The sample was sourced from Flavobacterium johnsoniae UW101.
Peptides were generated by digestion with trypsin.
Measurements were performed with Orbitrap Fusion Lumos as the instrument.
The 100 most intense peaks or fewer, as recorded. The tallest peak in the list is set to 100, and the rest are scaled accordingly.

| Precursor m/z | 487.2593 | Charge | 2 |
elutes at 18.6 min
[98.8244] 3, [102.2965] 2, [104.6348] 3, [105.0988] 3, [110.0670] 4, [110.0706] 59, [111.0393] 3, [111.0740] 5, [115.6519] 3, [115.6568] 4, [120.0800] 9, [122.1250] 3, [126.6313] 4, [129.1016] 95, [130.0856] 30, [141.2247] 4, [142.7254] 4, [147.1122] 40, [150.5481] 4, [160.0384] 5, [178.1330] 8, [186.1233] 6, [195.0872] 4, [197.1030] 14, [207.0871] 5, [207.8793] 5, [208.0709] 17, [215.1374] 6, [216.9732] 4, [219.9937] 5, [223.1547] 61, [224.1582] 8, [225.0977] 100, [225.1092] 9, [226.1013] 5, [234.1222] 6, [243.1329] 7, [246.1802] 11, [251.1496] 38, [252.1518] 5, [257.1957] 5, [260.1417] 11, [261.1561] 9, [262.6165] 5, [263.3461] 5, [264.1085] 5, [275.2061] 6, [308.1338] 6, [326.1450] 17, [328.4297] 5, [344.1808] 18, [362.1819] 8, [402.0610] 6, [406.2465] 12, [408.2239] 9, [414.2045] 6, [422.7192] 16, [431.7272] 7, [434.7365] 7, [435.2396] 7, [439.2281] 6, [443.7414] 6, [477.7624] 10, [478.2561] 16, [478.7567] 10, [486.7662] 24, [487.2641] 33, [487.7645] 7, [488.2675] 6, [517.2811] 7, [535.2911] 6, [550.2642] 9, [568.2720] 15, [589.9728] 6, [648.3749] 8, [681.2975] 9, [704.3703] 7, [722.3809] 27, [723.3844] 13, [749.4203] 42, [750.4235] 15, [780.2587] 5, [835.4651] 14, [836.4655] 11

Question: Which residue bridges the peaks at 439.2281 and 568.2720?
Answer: Delta = 129.0439; match: glutamate (E) (residue mass 129.0426).

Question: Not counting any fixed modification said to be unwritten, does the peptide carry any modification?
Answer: No modifications to list.

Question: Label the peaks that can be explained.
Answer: 147.1122 [y1] | 275.2061 [y2] | 406.2465 [y3] | 535.2911 [y4] | 648.3749 [y5] | 749.4203 [y6] | 443.7414 [y7^2] | 225.0977 [b2] | 326.1450 [b3] | 439.2281 [b4] | 568.2720 [b5] | 414.2045 [b7^2] | 129.1016 [y1-18] | 130.0856 [y1-17] | 257.1957 [y2-18] | 517.2811 [y4-18] | 434.7365 [y7-18^2] | 207.0871 [b2-18] | 308.1338 [b3-18] | 550.2642 [b5-18] | 681.2975 [b6-18] | 197.1030 [a2] | 478.2561 [precursor-18^2] | 215.1374 [internal-TL] | 243.1329 [internal-LE] | 260.1417 [internal-MK] | 344.1808 [internal-TLE] | 110.0706 [H immonium] | 111.0740 [H immonium 13C] | 226.1013 [b2 13C] | 435.2396 [y7-18^2 13C] | 478.7567 [precursor-18^2 13C] | 750.4235 [y6 13C]

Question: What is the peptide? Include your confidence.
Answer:
1. SHTLEMKK | 99%

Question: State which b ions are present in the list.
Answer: b2, b3, b4, b5 and b7.

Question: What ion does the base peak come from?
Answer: Peak at m/z 225.0977, assigned b2: the first 2 residues (SH), charge 1+.

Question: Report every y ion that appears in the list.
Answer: y1, y2, y3, y4, y5, y6 and y7.

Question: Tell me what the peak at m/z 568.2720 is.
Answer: m/z 568.2720 = b5; the first 5 residues (SHTLE), charge 1+.